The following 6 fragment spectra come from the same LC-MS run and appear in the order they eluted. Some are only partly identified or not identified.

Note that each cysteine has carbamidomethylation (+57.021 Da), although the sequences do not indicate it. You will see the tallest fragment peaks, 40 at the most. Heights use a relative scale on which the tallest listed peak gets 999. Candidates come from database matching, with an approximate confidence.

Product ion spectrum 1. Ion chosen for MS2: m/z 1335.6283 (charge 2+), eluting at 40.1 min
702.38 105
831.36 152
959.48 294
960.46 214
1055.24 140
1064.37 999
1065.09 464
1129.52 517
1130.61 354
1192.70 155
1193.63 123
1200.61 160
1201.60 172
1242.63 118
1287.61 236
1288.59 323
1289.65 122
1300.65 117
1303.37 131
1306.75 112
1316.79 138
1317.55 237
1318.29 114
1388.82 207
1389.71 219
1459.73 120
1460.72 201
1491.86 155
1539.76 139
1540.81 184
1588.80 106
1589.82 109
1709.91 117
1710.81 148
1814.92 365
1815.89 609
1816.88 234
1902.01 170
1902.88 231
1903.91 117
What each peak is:
m/z 702.38: y7
m/z 831.36: y8
m/z 959.48: y10
m/z 1129.52: y12
m/z 1200.61: y13
m/z 1287.61: y14
m/z 1388.82: y15
m/z 1459.73: y16
m/z 1588.80: y17
m/z 1814.92: y19
m/z 1902.01: y20
m/z 1064.37: y22^2+
m/z 1539.76: b15
m/z 1709.91: b17
m/z 1192.70: y24^2+ or b11-NH3
m/z 960.46: y10 isotope
m/z 1130.61: y12 isotope
m/z 1389.71: y15 isotope
m/z 1589.82: y17 isotope
m/z 1710.81: b17 isotope
m/z 1902.88: y20 isotope
Putative peptide: GQVQEPQSPEEATSAGLGAEAEQAGAR as its M+2 isotope - firm
Bond coverage: 12 of 26

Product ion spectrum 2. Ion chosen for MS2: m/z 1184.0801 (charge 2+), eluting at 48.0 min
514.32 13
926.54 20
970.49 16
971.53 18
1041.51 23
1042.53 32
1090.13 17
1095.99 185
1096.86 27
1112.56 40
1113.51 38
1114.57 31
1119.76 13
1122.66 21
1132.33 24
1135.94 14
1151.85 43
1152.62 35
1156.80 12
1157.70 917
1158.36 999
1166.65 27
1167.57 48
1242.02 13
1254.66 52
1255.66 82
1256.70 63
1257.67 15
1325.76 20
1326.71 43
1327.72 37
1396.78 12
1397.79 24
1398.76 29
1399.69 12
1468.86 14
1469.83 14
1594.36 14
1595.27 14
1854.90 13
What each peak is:
m/z 514.32: y4
m/z 1157.70: y11
m/z 1254.66: y12
m/z 970.49: b10
m/z 1041.51: b11
m/z 1112.56: b12
Putative peptide: AAEVQEAEAAAAPAEEAAATPLER as its M+1 isotope - tentative

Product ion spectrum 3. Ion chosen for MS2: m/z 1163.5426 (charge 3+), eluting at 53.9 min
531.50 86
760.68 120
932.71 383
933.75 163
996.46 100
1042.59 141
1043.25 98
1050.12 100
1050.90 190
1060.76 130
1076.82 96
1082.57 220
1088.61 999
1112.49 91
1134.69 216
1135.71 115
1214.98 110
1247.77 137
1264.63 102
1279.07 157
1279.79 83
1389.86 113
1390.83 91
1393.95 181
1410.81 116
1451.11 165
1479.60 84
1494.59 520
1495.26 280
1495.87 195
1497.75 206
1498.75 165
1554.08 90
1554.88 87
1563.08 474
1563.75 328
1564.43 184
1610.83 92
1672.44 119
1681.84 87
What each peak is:
m/z 531.50: y4
m/z 760.68: y6
m/z 932.71: y8
m/z 1134.69: y10
m/z 1247.77: y11
m/z 1410.81: y12
m/z 1497.75: y13
m/z 1610.83: y14
m/z 1681.84: y15
m/z 1050.12: y18^2+
m/z 1214.98: y21^2+
m/z 1451.11: y25^2+
m/z 1494.59: y26^2+
m/z 1563.08: y27^2+
m/z 1060.76: b9
m/z 1389.86: b12
m/z 996.46: b17^2+
m/z 1279.07: b22^2+
m/z 1479.60: b26^2+
m/z 1554.08: y27-H2O^2+
m/z 1042.59: b9-H2O or y27^3+
m/z 933.75: y8 isotope
m/z 1135.71: y10 isotope
m/z 1390.83: b12 isotope
m/z 1498.75: y13 isotope
Putative peptide: LIHHSDEEVLTDACWALSYLSDGDNDRIDK as its M+1 isotope - good
Bond coverage: 14 of 29

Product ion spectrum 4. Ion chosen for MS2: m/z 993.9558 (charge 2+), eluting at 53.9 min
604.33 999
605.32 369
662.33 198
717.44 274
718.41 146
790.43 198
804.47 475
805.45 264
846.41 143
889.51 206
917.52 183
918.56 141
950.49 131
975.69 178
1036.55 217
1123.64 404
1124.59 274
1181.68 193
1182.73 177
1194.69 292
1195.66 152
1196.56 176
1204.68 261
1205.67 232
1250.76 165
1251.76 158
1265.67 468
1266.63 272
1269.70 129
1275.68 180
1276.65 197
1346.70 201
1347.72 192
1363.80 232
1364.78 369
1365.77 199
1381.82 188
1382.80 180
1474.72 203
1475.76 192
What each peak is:
m/z 662.33: y6
m/z 790.43: y7
m/z 889.51: y8
m/z 1036.55: y9
m/z 1123.64: y10
m/z 1194.69: y11
m/z 1265.67: y12
m/z 1364.78: y13
m/z 950.49: b9
m/z 1196.56: b11
m/z 1346.70: y13-H2O
m/z 604.33: b5-H2O
m/z 846.41: b8-NH3
m/z 605.32: b5-H2O isotope
m/z 1124.59: y10 isotope
m/z 1195.66: y11 isotope
m/z 1266.63: y12 isotope
m/z 1365.77: y13 isotope
Putative peptide: NNMDFVAASFVQSADDVR as its M+1 isotope - good
Bond coverage: 8 of 17

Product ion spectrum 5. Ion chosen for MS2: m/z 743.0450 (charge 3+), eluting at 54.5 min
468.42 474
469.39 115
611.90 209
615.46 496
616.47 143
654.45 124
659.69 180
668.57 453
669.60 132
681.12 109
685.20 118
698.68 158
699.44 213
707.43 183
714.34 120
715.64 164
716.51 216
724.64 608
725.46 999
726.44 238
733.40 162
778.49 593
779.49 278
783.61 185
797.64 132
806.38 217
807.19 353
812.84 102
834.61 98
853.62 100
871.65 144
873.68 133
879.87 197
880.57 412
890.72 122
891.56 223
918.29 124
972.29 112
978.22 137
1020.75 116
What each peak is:
m/z 468.42: y4
m/z 615.46: y5
m/z 778.49: y6
m/z 891.56: y7
m/z 611.90: b11^2+
m/z 668.57: b12^2+
m/z 724.64: b13^2+
m/z 806.38: b14^2+
m/z 978.22: b17^2+
m/z 797.64: b14-H2O^2+
m/z 469.39: y4 isotope
m/z 616.47: y5 isotope
m/z 779.49: y6 isotope
Putative peptide: LTNDPSHDINDLLYFPVPR as its M+1 isotope - good
Bond coverage: 6 of 18

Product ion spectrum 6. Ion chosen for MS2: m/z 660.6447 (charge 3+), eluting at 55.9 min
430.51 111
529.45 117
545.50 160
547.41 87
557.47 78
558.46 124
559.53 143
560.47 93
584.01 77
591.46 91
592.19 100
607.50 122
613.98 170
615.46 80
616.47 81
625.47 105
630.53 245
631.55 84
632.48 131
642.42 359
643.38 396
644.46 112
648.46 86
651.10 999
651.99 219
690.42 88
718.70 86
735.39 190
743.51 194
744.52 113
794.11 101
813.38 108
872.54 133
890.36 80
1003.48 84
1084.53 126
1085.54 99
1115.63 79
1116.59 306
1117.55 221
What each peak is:
m/z 607.50: y5
m/z 735.39: y6
m/z 584.01: y10^2+
m/z 813.38: b6
m/z 794.11: b13^2+
m/z 557.47: b9-H2O^2+
m/z 613.98: b10-H2O^2+
Putative peptide: QQYFFVCASLQDVMSR as its M+1 isotope - tentative

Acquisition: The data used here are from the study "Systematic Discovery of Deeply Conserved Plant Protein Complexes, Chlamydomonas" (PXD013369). Organism of origin: Chlamydomonas reinhardtii. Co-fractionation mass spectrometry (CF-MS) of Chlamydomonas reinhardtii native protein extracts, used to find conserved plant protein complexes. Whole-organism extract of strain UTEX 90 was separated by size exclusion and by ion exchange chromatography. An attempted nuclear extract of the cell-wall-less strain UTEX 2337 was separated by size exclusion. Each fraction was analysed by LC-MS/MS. Sample details: run type: fraction series; material: whole cells; fraction: 50. Proteins were cut into peptides with trypsin. The method of fragmentation was CID. Fragment m/z values are accurate only to about 0.5.